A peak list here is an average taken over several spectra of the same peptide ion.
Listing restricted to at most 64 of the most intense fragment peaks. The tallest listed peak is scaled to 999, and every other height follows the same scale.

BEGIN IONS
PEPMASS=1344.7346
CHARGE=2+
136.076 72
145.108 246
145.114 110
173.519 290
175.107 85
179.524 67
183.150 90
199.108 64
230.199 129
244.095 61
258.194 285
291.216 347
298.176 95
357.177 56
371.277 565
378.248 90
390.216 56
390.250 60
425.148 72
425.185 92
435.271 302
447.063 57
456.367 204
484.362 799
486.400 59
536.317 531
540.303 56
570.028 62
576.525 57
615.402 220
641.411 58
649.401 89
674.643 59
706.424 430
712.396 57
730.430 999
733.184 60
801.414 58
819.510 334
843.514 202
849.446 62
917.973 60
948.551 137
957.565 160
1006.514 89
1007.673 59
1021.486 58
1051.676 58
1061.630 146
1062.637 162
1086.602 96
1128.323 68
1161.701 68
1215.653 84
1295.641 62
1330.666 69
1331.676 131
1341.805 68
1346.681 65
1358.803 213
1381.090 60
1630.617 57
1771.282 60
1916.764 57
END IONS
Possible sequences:
  [iTRAQ4plex]-ILLMDLNEEDPTVLELGITGSK[iTRAQ4plex] (0.99)
Explained intensity: 73%
Matched peaks: 145.11 [cleaved tag] | 199.11 [int PT] | 230.20 [a1] | 244.10 [int NE] | 258.19 [b1] | 291.22 [y1] | 298.18 [int PTV] | 357.18 [int LNE] | 371.28 [b2] | 378.25 [y2] | 435.27 [y3] | 456.37 [a3] | 484.36 [b3] | 536.32 [y4] | 540.30 [int PTVLE] | 615.40 [b4] | 649.40 [y5] | 706.42 [y6] | 730.43 [b5] | 819.51 [y7] | 843.51 [b6] | 948.55 [y8] | 957.57 [b7] | 1061.63 [y9] | 1062.64 [y9 iso1] | 1086.60 [b8] | 1215.65 [b9] | 1330.67 [b10] | 1358.80 [y12]

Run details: The biological material was derived from Plasmodium falciparum. The experiment used HCD for fragmentation.